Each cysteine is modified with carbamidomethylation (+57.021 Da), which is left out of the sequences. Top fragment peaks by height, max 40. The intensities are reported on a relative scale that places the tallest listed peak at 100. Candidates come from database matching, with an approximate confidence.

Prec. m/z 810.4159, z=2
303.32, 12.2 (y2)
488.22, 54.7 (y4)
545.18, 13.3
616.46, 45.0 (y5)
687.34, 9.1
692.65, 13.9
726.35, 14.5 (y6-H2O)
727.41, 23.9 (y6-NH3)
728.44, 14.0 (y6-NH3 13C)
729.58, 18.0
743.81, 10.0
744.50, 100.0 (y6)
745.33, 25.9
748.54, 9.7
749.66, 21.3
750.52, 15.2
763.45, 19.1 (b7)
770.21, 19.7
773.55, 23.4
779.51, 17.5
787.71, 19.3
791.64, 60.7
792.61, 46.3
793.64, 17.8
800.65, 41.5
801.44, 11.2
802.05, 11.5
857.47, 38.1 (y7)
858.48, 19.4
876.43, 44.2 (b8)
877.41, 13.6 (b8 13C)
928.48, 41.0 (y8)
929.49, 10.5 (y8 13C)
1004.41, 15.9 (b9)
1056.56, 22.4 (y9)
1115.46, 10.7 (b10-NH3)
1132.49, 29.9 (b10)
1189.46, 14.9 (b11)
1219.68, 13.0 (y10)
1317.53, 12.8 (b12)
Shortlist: {"LAESYQAIQQGQQR": "99%"}
Chemical formula: C68H110N22O24 | Monoisotopic mass: 1618.8063 Da | Explained intensity: 56% | Bonds covered: 9 of 13 | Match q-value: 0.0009 | Organism: Serendipita vermifera | Precursor neutral mass: 1618.817 Da

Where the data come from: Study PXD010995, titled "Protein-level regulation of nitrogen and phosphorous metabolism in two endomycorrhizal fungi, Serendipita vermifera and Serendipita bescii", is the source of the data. Taxon: Serendipita vermifera MAFF 305830. Proteins were subjected to digestion with trypsin. Fragment masses are of low resolution, good to about 0.5 m/z.